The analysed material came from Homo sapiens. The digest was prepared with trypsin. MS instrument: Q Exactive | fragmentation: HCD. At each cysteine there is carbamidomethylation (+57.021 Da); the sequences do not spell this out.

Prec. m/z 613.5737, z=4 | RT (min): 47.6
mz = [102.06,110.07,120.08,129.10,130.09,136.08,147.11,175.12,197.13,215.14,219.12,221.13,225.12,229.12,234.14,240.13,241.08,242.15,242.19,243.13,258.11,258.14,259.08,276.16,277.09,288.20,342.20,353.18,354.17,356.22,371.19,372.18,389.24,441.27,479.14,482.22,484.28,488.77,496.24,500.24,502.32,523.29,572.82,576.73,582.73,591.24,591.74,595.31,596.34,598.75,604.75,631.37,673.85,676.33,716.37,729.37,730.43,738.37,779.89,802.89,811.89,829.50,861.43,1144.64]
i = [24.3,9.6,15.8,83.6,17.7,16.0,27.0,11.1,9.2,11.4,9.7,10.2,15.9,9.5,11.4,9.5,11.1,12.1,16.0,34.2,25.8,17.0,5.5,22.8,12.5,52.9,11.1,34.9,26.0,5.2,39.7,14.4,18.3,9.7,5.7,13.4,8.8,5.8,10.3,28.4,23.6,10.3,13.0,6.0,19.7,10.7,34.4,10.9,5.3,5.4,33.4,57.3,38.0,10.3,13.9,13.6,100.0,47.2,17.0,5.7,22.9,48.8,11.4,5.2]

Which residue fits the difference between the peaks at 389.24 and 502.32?
Taking the difference yields 113.08, in agreement with leucine or isoleucine (L/I), residue mass 113.08.

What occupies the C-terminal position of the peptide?
K (lysine).

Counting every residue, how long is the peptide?
Residue count: 22.

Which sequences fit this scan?
* LKATM[Oxidation]DAGKLVSDEM[Oxidation]VVELIEK, 99%

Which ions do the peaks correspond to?
147.11 -> y1 | 276.16 -> y2 | 389.24 -> y3 | 502.32 -> y4 | 631.37 -> y5 | 730.43 -> y6 | 829.50 -> y7 | 488.77 -> y8 2+ | 242.19 -> b2 | 676.33 -> b6 | 523.29 -> b10 2+ | 1144.64 -> b11 | 572.82 -> b11 2+ | 673.85 -> b13 2+ | 738.37 -> b14 2+ | 811.89 -> b15 2+ | 861.43 -> b16 2+ | 129.10 -> y1-H2O | 130.09 -> y1-NH3 | 258.14 -> y2-H2O | 802.89 -> b15-H2O 2+ | 215.14 -> internal-EL-CO | 225.12 -> internal-EL-H2O | 229.12 -> internal-VE | 243.13 -> internal-EL | 259.08 -> internal-EM[Oxidation]-H2O | 277.09 -> internal-EM[Oxidation] | 342.20 -> internal-VEL | 356.22 -> internal-ELI | 441.27 -> internal-VVEL | 479.14 -> internal-SDEM[Oxidation] | 102.06 -> imm(E)